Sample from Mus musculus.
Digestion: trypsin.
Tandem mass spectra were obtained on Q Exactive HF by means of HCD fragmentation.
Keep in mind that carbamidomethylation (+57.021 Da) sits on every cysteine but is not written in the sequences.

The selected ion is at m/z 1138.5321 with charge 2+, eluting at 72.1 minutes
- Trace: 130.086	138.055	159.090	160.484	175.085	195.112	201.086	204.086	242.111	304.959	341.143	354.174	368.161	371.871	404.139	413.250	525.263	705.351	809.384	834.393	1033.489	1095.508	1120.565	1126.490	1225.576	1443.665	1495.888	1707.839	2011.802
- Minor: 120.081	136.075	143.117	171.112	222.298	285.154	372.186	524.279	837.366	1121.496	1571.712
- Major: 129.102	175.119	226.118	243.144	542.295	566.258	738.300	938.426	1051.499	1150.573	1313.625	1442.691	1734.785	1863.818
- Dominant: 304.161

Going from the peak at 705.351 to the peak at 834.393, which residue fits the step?
Peak-to-peak difference 129.042; matches glutamate (E), residue mass 129.043.

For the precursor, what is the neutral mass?
Subtract 1.00728 from the m/z and multiply the result by 2: 2275.050 Da.

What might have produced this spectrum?
AVNKEYEEYVLTVGDFDER
P(correct): 0.99

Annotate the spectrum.
120.081: F immonium | 136.075: Y immonium | 143.117: a2+ | 171.112: b2+ | 175.119: y1+ | 243.144: internal-NK | 285.154: b3+ | 304.161: y2+ | 354.174: internal-NKE-H2O | 372.186: internal-NKE | 413.250: b4+ | 524.279: b5-H2O+ | 525.263: b5-NH3+ | 542.295: b5+ | 566.258: y4+ | 705.351: b6+ | 738.300: y6+ | 834.393: b7+ | 837.366: y7+ | 938.426: y8+ | 1033.489: y9-H2O+ | 1051.499: y9+ | 1126.490: b9+ | 1150.573: y10+ | 1225.576: b10+ | 1313.625: y11+ | 1442.691: y12+ | 1571.712: y13+ | 1734.785: y14+ | 1863.818: y15+

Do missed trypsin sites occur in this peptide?
The missed-cleavage count is 1, with no cut after K4.

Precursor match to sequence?
The m/z should be 1138.5395 in theory, so the error is -6.5 ppm.